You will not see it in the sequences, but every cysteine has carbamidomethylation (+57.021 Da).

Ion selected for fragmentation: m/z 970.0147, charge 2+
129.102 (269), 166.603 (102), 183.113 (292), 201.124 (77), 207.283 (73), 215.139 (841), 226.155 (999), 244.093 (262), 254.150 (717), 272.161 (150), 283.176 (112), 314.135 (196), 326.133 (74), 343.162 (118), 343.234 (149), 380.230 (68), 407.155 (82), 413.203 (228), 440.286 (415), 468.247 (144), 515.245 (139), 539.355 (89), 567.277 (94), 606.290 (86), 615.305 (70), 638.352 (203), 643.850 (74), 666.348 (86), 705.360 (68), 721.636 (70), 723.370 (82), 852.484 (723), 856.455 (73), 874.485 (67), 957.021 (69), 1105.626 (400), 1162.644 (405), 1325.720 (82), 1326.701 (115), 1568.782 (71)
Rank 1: VTAVNEYGPGVPTDVPKPV, probability 0.99
PTMs: none
Formula: C88H139N21O28
Calculated mass: 1938.0098 Da
Precursor error: +2.6 ppm
Backbone bonds with an ion: 11 of 18
From protein: Titin (TTN, Q8WZ42)
Organism: Homo sapiens
Measured neutral mass: 1938.015 Da
Order taken from the database: V1-T2, N5-E6, P9-V11, P12-D14, P18-V19
Marked peaks:
- 183.113: b2-H2O
- 201.124: b2
- 215.139: y2
- 226.155: int. PK
- 244.093: int. NE
- 254.150: b3-H2O
- 272.161: b3
- 314.135: int. PTD
- 343.162: int. VNE
- 343.234: y3
- 407.155: int. NEY
- 413.203: int. VPTD
- 440.286: y4
- 468.247: b5-NH3
- 539.355: y5
- 567.277: int. PGVPTD
- 638.352: int. PTDVPK
- 852.484: y8
- 1105.626: y11
- 1162.644: y12
- 1325.720: y13
- 1568.782: y15

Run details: Species: Homo sapiens. Sample details: clinical group: histologically normal; time: adult; material: heart; extract: basic reversed-phase peptide fractionation; method: basic reversed-phase fractionation, LTQ Orbitrap Velos; fraction: 08. The technique used to fragment the peptides was HCD.